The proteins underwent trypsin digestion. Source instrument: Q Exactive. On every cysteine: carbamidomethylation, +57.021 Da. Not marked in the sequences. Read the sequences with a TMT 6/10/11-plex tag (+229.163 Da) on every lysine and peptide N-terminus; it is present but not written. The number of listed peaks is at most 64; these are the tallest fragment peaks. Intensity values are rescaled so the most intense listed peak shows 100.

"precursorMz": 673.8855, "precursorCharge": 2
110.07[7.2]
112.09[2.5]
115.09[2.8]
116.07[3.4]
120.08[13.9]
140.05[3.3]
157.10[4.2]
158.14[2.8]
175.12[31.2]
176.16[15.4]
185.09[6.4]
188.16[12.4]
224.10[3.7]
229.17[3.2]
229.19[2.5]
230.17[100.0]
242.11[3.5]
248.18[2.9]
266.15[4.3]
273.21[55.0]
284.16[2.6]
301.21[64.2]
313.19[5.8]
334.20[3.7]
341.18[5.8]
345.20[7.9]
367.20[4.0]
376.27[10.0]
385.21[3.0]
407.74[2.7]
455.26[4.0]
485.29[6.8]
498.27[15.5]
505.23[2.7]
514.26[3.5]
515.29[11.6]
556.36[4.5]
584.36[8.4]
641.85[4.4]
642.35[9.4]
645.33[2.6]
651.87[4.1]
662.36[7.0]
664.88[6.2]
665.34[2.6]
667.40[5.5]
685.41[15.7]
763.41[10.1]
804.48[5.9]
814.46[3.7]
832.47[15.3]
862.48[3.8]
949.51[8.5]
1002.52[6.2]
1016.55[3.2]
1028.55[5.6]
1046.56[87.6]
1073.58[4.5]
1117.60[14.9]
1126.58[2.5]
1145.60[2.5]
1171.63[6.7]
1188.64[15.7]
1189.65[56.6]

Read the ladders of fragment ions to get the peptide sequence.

The precursor is at m/z 673.8855, its charge is 2+, and its neutral mass is 1345.756 Da.

y ions, from the C-terminus, starting at water plus a proton (19.018):
y1 175.12: +156.10 = R
y ion 515.29: +340.17 = a gap of unknown composition
y ion 662.36: +147.07 = F
y ion 763.41: +101.05 = T
y ion 862.48: +99.07 = V
y ion 949.51: +87.03 = S
y ion 1046.56: +97.05 = P
From: last y ion; to: whole peptide (MH+); difference: 300.20 = A with the terminal +229.16

Series: b; read from: N-terminus; start: a proton (1.007):
b1 301.21: +300.20 = A with the terminal +229.16
b3 485.29: +184.08 = possibly P + S
b4 584.36: +99.07 = V
b5 685.41: +101.05 = T
b6 832.47: +147.06 = F
b8 1016.55: +184.08 = possibly P + S
b9 1073.58: +57.03 = G
Whole peptide (MH+, less water) minus the last b ion: 255.17 = possibly R + V

Given the precursor mass, the b ion at 1073.58 and the y ion at 175.12 break bonds that are 99.07 apart: V

Combined: APSVTF[gap 184.08]GVR. These steps give only the mass of each gap.

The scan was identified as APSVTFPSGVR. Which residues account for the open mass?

PS weighs 184.085, for the gap of 184.08.
The whole peptide comes to 1345.756 Da, against 1345.756 measured.

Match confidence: very high
Peaks accounted for: y1 175.12, y5 515.29, y6 662.36, y7 763.41, y8 862.48, y9 949.51, y10 1046.56, b1 301.21, b3 485.29, b4 584.36, b5 685.41, b6 832.47, b8 1016.55, b9 1073.58, y5-NH3 498.27, y6-NH3 645.33, y10-H2O 1028.55, b5-H2O 667.40, b6-H2O 814.46, a1 273.21, a4 556.36, a6 804.48, parent-H2O++ 664.88, internal GV 157.10, internal PS 185.09, internal PSG-H2O 224.10, internal PSG 242.11, internal PSV-H2O 266.15, internal PSV 284.16, internal PSGV 341.18, internal PSVT 385.21, immonium R-NH3 112.09, immonium F 120.08, intact tag 230.17